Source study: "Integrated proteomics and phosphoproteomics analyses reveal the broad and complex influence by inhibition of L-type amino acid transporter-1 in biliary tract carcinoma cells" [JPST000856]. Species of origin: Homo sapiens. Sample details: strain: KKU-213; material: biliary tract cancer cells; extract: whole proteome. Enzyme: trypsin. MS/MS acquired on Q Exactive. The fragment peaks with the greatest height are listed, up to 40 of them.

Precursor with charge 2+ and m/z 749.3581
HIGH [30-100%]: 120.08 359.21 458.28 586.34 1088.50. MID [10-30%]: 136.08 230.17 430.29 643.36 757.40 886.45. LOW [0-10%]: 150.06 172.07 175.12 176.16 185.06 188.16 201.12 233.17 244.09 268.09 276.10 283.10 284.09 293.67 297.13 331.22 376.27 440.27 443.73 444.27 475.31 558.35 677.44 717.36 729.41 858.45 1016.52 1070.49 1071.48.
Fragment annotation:
- y(1), 150.06
- y(2), 297.13
- b(1), 359.21
- b(2), 458.28
- b(3), 586.34
- b(4), 643.36
- b(5), 757.40
- b(6), 886.45
- b(8), 1088.50
- b(2)-H2O, 440.27
- b(8)-H2O, 1070.49
- b(8)-NH3, 1071.48
- a(1), 331.22
- a(2), 430.29
- a(3), 558.35
- a(5), 729.41
- a(6), 858.45
- internal-GN, 172.07
- internal-NE, 244.09
- immonium F, 120.08
- tag ion, 230.17
First choice: (tmt)-EVQGNESDLFM
Match confidence: 99%
Molecular formula: C61[13C]4H101N14[15N]O23S
Monoisotopic mass: 1496.7020 Da
Intensity explained: 83%
Bonds covered: 9 of 10
From protein: Macrophage-capping protein (CAPG, P40121)
Location: 97-107
Measured neutral mass: 1496.702 Da
Peptide ends: one end was not made by the enzyme
Stretches of unproven order: S7-D8